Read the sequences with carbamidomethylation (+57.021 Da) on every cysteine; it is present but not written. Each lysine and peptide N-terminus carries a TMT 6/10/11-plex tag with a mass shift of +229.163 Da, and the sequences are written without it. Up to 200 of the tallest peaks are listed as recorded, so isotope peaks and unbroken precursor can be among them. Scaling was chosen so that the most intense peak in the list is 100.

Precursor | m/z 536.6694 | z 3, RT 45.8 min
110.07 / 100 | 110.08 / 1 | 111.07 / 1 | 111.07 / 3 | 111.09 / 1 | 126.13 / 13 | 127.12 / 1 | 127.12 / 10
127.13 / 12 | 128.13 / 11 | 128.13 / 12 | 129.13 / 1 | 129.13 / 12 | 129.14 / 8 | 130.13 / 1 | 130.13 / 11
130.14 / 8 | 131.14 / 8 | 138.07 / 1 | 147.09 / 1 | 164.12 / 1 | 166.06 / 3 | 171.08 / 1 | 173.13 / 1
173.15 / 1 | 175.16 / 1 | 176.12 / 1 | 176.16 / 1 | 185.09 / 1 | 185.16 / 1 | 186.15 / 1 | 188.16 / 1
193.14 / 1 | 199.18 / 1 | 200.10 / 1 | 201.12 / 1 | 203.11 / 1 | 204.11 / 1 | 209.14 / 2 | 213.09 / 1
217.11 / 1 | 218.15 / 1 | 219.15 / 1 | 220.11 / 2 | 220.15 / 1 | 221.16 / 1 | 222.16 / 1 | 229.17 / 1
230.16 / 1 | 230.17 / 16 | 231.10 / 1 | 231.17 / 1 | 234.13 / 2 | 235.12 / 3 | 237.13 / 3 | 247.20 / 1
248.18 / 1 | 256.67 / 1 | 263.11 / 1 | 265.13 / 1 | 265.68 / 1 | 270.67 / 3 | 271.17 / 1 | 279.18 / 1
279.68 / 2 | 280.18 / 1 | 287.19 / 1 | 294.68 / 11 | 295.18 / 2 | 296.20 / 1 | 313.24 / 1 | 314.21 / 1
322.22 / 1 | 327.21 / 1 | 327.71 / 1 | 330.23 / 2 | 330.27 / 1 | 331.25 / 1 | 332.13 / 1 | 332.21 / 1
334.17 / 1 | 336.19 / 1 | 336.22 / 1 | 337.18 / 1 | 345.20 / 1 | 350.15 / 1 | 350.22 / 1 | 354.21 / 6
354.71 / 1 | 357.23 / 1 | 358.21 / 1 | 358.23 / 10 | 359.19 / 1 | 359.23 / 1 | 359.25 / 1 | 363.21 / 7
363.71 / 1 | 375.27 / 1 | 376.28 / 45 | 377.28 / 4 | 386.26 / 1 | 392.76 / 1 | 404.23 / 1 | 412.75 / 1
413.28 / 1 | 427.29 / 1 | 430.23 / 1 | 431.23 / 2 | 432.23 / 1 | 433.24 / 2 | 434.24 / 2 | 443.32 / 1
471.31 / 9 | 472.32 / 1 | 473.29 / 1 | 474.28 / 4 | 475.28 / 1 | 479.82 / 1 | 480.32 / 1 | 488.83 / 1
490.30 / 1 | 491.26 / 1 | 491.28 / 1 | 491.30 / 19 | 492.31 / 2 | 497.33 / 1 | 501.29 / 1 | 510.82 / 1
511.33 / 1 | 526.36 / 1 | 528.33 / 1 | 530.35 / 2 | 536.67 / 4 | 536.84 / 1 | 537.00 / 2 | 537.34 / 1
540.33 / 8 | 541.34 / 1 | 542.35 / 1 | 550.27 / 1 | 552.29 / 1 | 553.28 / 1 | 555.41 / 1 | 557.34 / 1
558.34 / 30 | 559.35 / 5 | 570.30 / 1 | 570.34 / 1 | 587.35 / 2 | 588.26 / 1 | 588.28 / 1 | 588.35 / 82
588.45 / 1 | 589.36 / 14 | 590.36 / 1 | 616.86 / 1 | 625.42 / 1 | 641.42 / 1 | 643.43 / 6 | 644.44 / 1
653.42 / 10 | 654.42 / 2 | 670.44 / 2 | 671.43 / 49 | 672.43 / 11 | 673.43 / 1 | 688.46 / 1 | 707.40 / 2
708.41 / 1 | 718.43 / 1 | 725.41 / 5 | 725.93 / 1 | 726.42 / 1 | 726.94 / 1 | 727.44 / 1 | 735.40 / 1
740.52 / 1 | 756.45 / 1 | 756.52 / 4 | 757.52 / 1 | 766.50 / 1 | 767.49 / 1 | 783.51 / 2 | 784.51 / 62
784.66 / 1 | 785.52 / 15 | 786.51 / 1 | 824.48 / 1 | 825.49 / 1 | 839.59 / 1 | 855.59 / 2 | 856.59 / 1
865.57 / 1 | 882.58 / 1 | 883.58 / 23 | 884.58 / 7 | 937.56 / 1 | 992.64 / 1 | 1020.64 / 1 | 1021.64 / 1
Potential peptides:
#1 QLSILVHPDK - 99%
Mods: only the fixed ones; Molecular formula: C68[13C]8H128N16[15N]2O19; Precursor error: +3.2 ppm; Backbone bonds with an ion: 9 of 9; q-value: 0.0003; From protein: DnaJ homolog subfamily C member 8 (Dnajc8, Q642C0); Protein positions: 79-88; Taxon: Rattus norvegicus; Precursor neutral mass: 1606.986 Da
Ions assigned: 376.28 y1 | 491.30 y2 | 588.35 y3 | 294.68 y3(2+) | 725.41 y4 | 363.21 y4(2+) | 824.48 y5 | 412.75 y5(2+) | 937.56 y6 | 358.23 b1 | 471.31 b2 | 558.34 b3 | 671.43 b4 | 784.51 b5 | 883.58 b6 | 1020.64 b7 | 510.82 b7(2+) | 616.86 b9(2+) | 359.25 y1-17 | 473.29 y2-18 | 474.28 y2-17 | 570.34 y3-18 | 707.40 y4-18 | 354.21 y4-18(2+) | 540.33 b3-18 | 653.42 b4-18 | 766.50 b5-18 | 767.49 b5-17 | 865.57 b6-18 | 330.23 a1 | 443.32 a2 | 530.35 a3 | 643.43 a4 | 756.52 a5 | 855.59 a6 | 992.64 a7 | 536.67 p(3+) | 173.13 internal LS-28 | 185.09 internal PD-28 | 201.12 internal LS | 209.14 internal VH-28 | 213.09 internal PD | 235.12 internal HP | 237.13 internal VH | 296.20 internal LSI-18 | 314.21 internal LSI | 350.15 internal HPD | 350.22 internal LVH | 413.28 internal SILV | 427.29 internal LSIL | 110.07 immonium H | 230.17 whole tag | 126.13 tag reporter | 127.12 tag reporter | 127.12 tag reporter | 127.13 tag reporter | 128.13 tag reporter | 128.13 tag reporter | 129.13 tag reporter | 129.13 tag reporter | 129.14 tag reporter | 130.13 tag reporter | 130.13 tag reporter | 130.14 tag reporter | 131.14 tag reporter | 111.07 immonium H M+1 | 231.17 whole tag M+1 | 295.18 y3(2+) M+1 | 354.71 y4-18(2+) M+1 | 359.23 b1 M+1 | 363.71 y4(2+) M+1 | 377.28 y1 M+1 | 472.32 b2 M+1 | 475.28 y2-17 M+1 | 492.31 y2 M+1 | 511.33 b7(2+) M+1 | 537.00 p(3+) M+1 | 537.34 p(3+) M+2 | 541.34 b3-18 M+1 | 559.35 b3 M+1 | 589.36 y3 M+1 | 590.36 y3 M+2 | 644.44 a4 M+1 | 654.42 b4-18 M+1 | 672.43 b4 M+1 | 673.43 b4 M+2 | 708.41 y4-18 M+1 | 757.52 a5 M+1 | 785.52 b5 M+1 | 786.51 b5 M+2 | 825.49 y5 M+1 | 856.59 a6 M+1 | 884.58 b6 M+1 | 1021.64 b7 M+1

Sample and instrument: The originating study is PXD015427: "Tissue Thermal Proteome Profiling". Sample source (organism): Rattus norvegicus. The enzyme used for digestion was trypsin. These are HCD spectra acquired on Q Exactive.